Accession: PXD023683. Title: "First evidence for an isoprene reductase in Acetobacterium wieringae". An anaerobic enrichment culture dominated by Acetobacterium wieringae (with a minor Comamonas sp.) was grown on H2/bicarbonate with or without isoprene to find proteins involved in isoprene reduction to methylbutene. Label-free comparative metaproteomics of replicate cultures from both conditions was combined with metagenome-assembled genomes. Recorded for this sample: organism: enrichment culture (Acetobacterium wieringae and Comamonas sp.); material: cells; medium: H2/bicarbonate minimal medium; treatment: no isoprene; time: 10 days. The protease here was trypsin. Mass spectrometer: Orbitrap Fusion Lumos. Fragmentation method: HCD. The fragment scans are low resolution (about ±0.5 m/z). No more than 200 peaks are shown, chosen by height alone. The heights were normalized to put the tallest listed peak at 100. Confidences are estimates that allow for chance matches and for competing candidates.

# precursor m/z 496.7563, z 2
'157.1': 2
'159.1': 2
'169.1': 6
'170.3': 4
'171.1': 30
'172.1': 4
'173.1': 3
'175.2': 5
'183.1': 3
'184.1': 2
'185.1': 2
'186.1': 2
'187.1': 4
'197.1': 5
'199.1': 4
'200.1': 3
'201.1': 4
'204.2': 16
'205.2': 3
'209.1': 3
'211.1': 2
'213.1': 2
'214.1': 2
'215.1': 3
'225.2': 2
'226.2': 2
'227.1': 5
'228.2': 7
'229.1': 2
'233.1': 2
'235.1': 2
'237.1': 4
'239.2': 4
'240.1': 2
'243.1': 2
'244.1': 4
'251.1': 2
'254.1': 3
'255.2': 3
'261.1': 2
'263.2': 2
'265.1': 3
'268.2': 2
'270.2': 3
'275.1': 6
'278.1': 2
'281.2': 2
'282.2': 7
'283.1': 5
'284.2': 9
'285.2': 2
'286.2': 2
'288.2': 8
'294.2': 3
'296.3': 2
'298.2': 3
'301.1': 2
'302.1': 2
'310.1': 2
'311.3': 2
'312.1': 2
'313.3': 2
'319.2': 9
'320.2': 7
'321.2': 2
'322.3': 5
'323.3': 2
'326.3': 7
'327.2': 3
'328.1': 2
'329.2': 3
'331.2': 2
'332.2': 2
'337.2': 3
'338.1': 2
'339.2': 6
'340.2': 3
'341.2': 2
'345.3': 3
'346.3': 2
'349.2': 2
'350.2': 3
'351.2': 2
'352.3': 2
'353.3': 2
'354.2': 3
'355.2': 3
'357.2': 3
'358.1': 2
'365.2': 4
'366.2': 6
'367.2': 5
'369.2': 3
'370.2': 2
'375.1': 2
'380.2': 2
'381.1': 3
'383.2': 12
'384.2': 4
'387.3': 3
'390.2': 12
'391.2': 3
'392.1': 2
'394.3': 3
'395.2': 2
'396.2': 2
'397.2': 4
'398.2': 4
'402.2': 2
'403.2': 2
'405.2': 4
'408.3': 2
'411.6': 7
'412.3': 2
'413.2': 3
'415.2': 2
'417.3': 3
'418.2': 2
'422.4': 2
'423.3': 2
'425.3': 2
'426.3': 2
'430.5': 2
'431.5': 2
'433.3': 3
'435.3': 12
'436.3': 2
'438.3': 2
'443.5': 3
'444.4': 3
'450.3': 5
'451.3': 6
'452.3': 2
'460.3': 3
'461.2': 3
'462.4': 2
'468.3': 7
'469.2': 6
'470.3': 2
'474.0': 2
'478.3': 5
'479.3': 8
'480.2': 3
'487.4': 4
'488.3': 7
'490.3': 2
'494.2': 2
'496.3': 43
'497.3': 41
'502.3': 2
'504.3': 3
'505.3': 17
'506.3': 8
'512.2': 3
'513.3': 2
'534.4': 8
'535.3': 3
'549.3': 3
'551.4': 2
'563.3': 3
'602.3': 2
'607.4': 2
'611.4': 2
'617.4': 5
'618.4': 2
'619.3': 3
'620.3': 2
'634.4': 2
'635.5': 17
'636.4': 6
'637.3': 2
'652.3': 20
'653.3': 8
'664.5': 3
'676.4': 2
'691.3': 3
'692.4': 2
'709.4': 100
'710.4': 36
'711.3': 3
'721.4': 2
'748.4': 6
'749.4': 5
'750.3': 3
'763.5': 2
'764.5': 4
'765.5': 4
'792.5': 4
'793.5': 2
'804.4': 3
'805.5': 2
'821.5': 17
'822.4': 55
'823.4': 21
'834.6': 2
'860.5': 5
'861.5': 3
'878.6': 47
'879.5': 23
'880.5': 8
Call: GLLGFDAN[Deamidated]GK
How sure: confident
Calculated monoisotopic mass: 991.4975 Da | Error: +0.6 ppm | Share of listed intensity explained: 30% | Backbone bonds with an ion: 7 of 9 | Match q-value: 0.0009
Peak identities: 171.1 b2 | 204.2 y2 | 284.2 b3 | 319.2 y3 | 390.2 y4 | 391.2 y4 isotope | 505.3 y5 | 652.3 y6 | 653.3 y6 isotope | 709.4 y7 | 710.4 y7 isotope | 822.4 y8 | 823.4 y8 isotope